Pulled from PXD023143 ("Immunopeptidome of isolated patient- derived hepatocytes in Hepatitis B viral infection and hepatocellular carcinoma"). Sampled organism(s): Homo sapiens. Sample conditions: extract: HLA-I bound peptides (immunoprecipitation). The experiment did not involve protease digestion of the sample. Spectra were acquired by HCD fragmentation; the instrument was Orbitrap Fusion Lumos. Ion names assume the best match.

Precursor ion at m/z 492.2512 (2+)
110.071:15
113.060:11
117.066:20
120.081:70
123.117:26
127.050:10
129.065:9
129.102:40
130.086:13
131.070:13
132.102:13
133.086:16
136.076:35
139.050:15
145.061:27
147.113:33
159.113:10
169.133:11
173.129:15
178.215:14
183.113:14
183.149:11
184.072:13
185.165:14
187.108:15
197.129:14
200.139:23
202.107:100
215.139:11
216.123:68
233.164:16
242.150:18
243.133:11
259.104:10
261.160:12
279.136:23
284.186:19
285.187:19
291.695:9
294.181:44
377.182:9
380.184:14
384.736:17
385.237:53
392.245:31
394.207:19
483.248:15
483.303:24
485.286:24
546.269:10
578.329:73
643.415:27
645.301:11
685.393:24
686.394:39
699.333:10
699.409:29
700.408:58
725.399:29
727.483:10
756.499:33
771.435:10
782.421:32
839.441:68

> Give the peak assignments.
y1 +K	147.113
y2 +F	294.181
y5 +GQV	578.329
y6 +F	725.399
y7 +G	782.421
y8 +G	839.441
b2 +GS	145.061
b4 +GG	259.104
y1-18	129.102
y1-17	130.086
b2-18	127.050
b3-18	184.072
a2	117.066
precursor-18^2	483.248
imm(F)	120.081

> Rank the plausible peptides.
GSGGFGQVFK [very strong]